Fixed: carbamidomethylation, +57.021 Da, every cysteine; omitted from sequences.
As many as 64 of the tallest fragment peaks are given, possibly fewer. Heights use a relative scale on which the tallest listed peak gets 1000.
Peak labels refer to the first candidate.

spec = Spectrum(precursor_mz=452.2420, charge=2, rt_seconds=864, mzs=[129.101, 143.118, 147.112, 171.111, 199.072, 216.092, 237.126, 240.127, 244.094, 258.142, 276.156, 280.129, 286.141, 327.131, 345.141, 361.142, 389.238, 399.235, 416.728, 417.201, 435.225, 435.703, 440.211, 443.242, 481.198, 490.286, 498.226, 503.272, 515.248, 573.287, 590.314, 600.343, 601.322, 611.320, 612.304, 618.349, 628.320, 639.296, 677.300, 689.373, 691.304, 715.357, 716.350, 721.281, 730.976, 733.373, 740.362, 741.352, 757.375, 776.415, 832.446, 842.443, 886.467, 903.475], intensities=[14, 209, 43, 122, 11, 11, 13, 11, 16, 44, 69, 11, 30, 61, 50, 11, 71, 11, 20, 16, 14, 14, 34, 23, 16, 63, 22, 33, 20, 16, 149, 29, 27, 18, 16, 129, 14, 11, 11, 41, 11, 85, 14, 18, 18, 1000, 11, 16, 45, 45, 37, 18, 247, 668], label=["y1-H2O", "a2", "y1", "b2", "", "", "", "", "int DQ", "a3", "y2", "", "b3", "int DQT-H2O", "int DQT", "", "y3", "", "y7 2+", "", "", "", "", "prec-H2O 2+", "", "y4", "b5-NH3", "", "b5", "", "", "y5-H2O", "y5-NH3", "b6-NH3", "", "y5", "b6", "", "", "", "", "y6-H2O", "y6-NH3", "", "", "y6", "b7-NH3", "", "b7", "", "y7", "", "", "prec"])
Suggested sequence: AVDQTIEK
Confidence: 99%
Alternative assignments: none found
Mods: none
Elemental formula: C38H66N10O15
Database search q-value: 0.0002
Residues whose order the peaks leave open: none

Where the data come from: Cleaved with trypsin.